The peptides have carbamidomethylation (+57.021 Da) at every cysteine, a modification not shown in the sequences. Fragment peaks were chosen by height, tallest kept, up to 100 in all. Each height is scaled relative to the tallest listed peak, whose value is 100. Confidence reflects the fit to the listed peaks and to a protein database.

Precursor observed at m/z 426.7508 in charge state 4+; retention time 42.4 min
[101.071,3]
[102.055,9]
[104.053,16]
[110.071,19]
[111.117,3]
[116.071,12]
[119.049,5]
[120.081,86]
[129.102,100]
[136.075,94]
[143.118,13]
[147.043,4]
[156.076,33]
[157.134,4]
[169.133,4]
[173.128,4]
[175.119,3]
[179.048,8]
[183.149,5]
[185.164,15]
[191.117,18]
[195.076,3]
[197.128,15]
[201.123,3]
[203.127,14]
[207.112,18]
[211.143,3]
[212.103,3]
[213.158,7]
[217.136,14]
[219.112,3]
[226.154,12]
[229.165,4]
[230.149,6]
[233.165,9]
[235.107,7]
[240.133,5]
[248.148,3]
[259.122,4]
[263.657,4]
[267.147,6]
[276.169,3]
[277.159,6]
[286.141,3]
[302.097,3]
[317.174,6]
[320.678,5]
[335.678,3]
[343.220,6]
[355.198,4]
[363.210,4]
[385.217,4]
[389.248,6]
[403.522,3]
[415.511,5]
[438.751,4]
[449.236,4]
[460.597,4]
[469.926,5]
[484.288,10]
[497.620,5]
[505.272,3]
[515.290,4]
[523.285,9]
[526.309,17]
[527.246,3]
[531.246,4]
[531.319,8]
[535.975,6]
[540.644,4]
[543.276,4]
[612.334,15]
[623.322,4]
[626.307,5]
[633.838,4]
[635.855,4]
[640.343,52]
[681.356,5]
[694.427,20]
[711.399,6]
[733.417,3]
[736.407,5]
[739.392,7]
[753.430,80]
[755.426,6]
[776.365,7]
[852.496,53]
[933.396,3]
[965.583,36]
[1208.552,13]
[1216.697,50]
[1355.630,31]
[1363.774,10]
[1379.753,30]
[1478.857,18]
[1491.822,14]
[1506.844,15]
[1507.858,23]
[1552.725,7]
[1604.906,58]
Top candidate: VPKEDGILVLNHRTL (0.99)
PTMs: none; Molecular formula: C76H130N22O22; Monoisotopic mass: 1702.9730 Da; Error: +0.6 ppm; Explained intensity: 34%; Species: Mus musculus; Observed mass: 1702.974 Da; Residues the ladder does not order: E4-G6, R13-L15
What each peak is: 102.06 imm E | 110.07 imm H | 169.13 a2 | 197.13 b2 | 263.66 y4++ | 302.10 internal EDG | 320.68 y5++ | 355.20 internal PKE | 389.25 y3 | 460.60 y12+++ | 526.31 y4 | 527.25 internal PKEDG | 531.32 y9-NH3++ | 623.32 y5-NH3 | 626.31 b6 | 640.34 y5 | 711.40 a7 | 736.41 y6-NH3 | 739.39 b7 | 753.43 y6 | 852.50 y7 | 965.58 y8 | 1379.75 y12 | 1507.86 y13 | 1604.91 y14

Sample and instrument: The sample comes from Mus musculus. Sample conditions: extract: 80% acetonitrile supernatant, HLB solid phase extraction, reduced and alkylated peptides. Note that the peptides were measured with no protease digestion. Acquisition instrument: Q Exactive.